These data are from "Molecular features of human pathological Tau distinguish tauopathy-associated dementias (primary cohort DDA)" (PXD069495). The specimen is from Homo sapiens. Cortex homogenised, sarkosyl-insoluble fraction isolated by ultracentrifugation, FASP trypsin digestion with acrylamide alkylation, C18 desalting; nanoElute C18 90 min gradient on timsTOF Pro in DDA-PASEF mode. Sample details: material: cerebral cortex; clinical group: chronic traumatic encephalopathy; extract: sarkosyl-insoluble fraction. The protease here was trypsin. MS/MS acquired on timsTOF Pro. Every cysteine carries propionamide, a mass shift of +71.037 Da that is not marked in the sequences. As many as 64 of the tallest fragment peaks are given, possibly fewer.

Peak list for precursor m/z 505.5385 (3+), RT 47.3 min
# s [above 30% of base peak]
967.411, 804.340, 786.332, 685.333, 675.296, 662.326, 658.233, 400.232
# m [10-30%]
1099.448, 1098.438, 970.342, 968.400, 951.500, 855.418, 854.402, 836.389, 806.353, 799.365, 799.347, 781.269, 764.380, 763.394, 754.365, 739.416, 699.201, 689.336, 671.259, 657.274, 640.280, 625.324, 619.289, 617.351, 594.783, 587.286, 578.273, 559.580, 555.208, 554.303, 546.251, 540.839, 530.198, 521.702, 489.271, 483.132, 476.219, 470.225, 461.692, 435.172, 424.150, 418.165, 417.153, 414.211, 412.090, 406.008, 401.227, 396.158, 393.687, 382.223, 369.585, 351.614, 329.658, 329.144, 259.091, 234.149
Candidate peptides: {"SAEEMYEEMMHK": "90%"}
Modified residues: none
Calculated mass: 1513.5887 Da
Precursor error: +3.3 ppm
Intensity explained: 27%
Cleavages seen: 5 of 11
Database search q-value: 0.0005
From protein: Protein piccolo (PCLO, Q9Y6V0)
Residues: 1913-1924
Organism: Homo sapiens
Observed mass: 1513.594 Da
Annotation: y5-H2O++ (329.144) | b4 (417.153) | int EMY (424.150) | b5-H2O (530.198) | y4 (546.251) | y5-H2O (657.274) | y5 (675.296) | y6-H2O (786.332) | y6 (804.340) | y7 (967.411) | y8 (1098.438) | y8 M+1 (1099.448)